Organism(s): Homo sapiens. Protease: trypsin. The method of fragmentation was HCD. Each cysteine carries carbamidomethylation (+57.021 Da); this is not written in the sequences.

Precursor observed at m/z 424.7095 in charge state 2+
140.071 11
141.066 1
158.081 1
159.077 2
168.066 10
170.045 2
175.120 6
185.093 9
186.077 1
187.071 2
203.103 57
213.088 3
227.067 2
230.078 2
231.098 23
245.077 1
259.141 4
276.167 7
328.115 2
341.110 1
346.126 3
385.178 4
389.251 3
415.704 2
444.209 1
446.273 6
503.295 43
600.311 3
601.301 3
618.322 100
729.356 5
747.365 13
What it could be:
* TEDGGLTR (confidence 0.99)
Molecular formula: C33H57N11O15
Calculated monoisotopic mass: 847.4036 Da
Precursor mass error: +1.0 ppm
Share of listed intensity explained: 86%
Protein's organism: Homo sapiens
Observed mass: 847.404 Da
Residues the ladder does not order: none
Peaks accounted for: y6 at 618.322, a2 at 203.103, y5 at 503.295, b2 at 231.098, y7 at 747.365, y2 at 276.167, y1 at 175.120, y4 at 446.273, y7-H2O at 729.356, y2-NH3 at 259.141, y3 at 389.251, b3 at 346.126, y6-H2O at 600.311, b2-H2O at 213.088, y6-NH3 at 601.301, b3-H2O at 328.115, internal ED-H2O at 227.067, precursor-H2O++ at 415.704, internal DGG at 230.078, internal ED at 245.077